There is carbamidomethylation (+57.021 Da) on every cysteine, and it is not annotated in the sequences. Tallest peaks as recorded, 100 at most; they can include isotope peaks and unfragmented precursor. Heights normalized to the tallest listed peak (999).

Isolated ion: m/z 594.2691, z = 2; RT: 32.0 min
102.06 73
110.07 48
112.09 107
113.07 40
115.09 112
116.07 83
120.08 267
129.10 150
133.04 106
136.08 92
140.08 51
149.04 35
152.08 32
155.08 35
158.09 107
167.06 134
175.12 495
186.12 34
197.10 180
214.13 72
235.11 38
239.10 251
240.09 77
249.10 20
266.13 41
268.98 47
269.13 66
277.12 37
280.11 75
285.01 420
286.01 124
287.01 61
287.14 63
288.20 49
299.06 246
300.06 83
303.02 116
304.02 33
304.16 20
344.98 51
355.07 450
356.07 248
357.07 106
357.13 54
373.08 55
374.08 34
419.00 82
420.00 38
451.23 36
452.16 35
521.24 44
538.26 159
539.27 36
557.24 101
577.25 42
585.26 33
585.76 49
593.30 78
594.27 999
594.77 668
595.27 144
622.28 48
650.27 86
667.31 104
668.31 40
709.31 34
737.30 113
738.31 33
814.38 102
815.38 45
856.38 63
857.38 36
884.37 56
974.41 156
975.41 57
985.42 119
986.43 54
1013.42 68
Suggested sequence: GRCFESFER (confidence 99%)
Modifications: only the fixed ones | Error: +4.0 ppm | Intensity explained: 56% | Cleavages seen: 7 of 8 | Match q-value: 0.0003 | Taxon: Equus caballus
Ions assigned:
ion	m/z
E immonium	102.06
R-NH3 immonium	112.09
F immonium	120.08
C(cam) immonium	133.04
y1-NH3	158.09
y1	175.12
b2-NH3	197.10
b2	214.13
y2-NH3	287.14
y2	304.16
b3-NH3	357.13
y3	451.23
b4	521.24
y4	538.26
y4 isotope	539.27
y8-NH3(2+)	557.24
prec-H2O(2+)	585.26
prec(2+)	594.27
prec(2+) isotope	594.77
prec(2+) 2nd isotope	595.27
a5	622.28
b5	650.27
y5	667.31
y5 isotope	668.31
a6	709.31
b6	737.30
b6 isotope	738.31
y6	814.38
y6 isotope	815.38
a7	856.38
a7 isotope	857.38
b7	884.37
y7	974.41
y7 isotope	975.41
a8	985.42
a8 isotope	986.43
b8	1013.42

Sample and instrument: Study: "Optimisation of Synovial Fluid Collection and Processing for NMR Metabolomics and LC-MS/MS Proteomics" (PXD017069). This sample is of Equus caballus origin. Recorded for this sample: material: synovial fluid; digestion: Lys-C then trypsin. Digestion: trypsin. Data acquired on Q Exactive.